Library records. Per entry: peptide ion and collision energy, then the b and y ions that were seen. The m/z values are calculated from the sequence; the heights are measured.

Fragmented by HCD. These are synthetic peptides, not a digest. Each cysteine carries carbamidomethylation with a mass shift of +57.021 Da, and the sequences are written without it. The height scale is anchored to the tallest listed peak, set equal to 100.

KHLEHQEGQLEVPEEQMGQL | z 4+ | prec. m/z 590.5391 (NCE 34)
127.087 2 b3³⁺
132.102 56 y1
260.160 5 y2
266.161 7 b2
317.182 3 y3
363.181 2 b9³⁺
379.245 4 b3
387.206 2 b6²⁺
448.222 4 y4
451.728 5 b7²⁺
480.238 16 b8²⁺
508.288 6 b4
544.268 96 b9²⁺
600.810 68 b10²⁺
645.347 5 b5
665.331 100 b11²⁺
714.865 35 b12²⁺
773.405 5 b6
827.913 5 b14²⁺
892.434 3 b15²⁺
902.448 5 b7
931.419 9 y8
956.463 3 b16²⁺
959.469 4 b8
1087.528 5 b9

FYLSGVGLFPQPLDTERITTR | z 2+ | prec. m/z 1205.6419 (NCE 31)
175.119 25 y1
276.167 6 y2
311.139 17 b2
490.298 6 y4
568.277 6 b5
601.330 7 y10²⁺
646.399 15 y5
713.886 28 y12²⁺
724.366 11 b7
787.420 16 y13²⁺
837.451 14 b8
843.962 7 y14²⁺
872.473 20 y15²⁺
876.490 100 y7
922.007 17 y16²⁺
950.518 13 y17²⁺
984.519 18 b9
994.034 7 y18²⁺
1050.576 18 y19²⁺
1201.654 12 y10
1426.765 21 y12
1534.794 7 b14
1573.833 11 y13
1743.939 5 y15

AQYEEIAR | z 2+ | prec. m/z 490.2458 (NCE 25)
175.119 2 y1
200.103 44 b2
246.156 4 y2
309.166 1 y5²⁺
359.240 5 y3
363.166 4 b3
390.698 4 y6²⁺
454.727 3 y7²⁺
488.283 11 y4
492.209 1 b4
617.325 20 y5
621.251 1 b5
734.336 1 b6
780.389 100 y6
908.447 1 y7

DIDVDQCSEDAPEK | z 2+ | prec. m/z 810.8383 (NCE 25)
147.113 5 y1
229.118 30 b2
276.155 3 y2
344.145 86 b3
373.208 58 y3
443.214 18 b4
444.245 19 y4
532.222 4 y9²⁺
558.241 8 b5
559.272 10 y5
589.735 7 y10²⁺
639.269 6 y11²⁺
686.299 6 b6
688.315 7 y6
696.783 8 y12²⁺
775.347 23 y7
846.330 6 b7
933.362 1 b8
935.378 40 y8
1062.404 1 b9
1063.436 26 y9
1177.431 4 b10
1178.463 100 y10
1248.469 7 b11
1277.531 22 y11
1392.558 33 y12